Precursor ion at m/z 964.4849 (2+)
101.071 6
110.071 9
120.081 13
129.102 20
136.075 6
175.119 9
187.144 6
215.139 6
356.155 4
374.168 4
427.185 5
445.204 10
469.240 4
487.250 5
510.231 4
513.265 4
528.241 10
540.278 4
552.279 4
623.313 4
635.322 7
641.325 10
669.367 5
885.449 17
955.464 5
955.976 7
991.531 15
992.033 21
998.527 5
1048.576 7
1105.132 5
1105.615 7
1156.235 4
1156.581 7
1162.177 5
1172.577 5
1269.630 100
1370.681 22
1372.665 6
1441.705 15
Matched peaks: 175.119: y1 +R, 669.367: y5, 885.449: y7 +SE, 998.527: y8 +I, 1172.577: y9 +C[Propionamide], 1269.630: y10 +P, 635.322: y10^2, 1370.681: y11 +T, 1441.705: y12 +A, 215.139: b2 +IT, 487.250: b5 +GSQ, 469.240: b5-H2O, 540.278: b6-H2O, 641.325: b7-H2O, 187.144: a2, 955.464: p-H2O^2, 955.976: p-NH3^2, 374.168: internal-TGSQ, 101.071: imm Q, 120.081: imm F
Sequences that fit:
1. ITGSQATPC[Propionamide]ISEFSLFR - 0.90
Modifications: propionamide on C9
Elemental formula: C85H134N22O27S
Monoisotopic mass: 1926.9509 Da
Precursor error: +2.2 ppm
Bond coverage: 9 of 16
Protein match: alpha-L-fucosidase (Amuc_0392, B2UNB9)
Taxon: Akkermansia muciniphila
Residues the ladder does not order: I1-T2, G3-Q5, S11-E12, F13-F16

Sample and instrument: Source organism: Akkermansia muciniphila ATCC BAA-835. Recorded for this sample: strain: MucT (ATCC BAA-835); material: cells; medium: basal medium; treatment: vehicle control; time: 12 h. Proteins were subjected to digestion with trypsin. Note that the data were acquired on Orbitrap Exploris 480 with HCD fragmentation.